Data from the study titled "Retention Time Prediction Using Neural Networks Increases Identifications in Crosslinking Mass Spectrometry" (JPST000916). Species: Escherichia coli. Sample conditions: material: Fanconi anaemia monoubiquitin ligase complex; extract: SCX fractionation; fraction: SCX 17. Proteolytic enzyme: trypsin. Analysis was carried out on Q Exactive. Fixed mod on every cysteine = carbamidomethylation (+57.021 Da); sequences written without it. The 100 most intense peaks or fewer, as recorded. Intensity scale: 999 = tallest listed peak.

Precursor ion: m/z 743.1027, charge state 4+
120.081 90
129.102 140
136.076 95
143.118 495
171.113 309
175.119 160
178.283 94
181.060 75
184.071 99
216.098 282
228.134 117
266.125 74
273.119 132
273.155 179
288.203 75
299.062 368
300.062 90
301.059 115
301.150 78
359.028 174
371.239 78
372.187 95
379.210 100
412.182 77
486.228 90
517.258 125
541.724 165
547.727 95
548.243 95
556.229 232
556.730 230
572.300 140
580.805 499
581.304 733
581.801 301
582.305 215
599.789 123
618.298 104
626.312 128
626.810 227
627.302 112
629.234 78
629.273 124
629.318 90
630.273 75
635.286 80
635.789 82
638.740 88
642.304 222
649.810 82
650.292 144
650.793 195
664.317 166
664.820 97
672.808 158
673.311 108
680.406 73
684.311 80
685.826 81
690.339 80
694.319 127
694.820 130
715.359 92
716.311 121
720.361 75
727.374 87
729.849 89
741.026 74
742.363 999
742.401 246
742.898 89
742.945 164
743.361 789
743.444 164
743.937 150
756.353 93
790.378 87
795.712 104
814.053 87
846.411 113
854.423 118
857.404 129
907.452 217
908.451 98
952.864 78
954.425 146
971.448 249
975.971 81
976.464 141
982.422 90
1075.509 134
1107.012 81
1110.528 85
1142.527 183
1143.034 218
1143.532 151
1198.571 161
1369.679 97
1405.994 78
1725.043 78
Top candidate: GLSQGSGVAFDNEKFAYNINNNGHM(ox)LR (99%)
Chemical formula: C127H193N39O42S
Precursor error: -2.3 ppm
Explained intensity: 30%
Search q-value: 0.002
Protein match: Maltoporin (lamB, Q8X5W7)
Organism: Escherichia coli
Fragment annotation: 120.08: immonium F; 136.08: immonium Y; 143.12: a2; 171.11: b2; 175.12: y1; 228.13: internal-GVA; 273.12: internal-SQG; 288.20: y2; 301.15: internal-GSGV; 371.24: y3-CH4SO; 372.19: y6++; 486.23: y8++; 572.30: y4; 599.79: y10++; 629.32: y5; 672.81: y11-NH3++; 673.31: y11-NH3++ isotope; 790.38: y13++; 814.05: y21+++; 854.42: y14++; 857.40: y7; 907.45: y8-CH4SO; 908.45: y8-CH4SO isotope; 954.43: y8-NH3; 971.45: y8; 975.97: y16++; 976.46: y16++ isotope; 1107.01: y18++; 1110.53: y19-CH4SO++; 1142.53: y19++; 1143.03: y19++ isotope; 1143.53: y19++ 2nd isotope; 1198.57: y10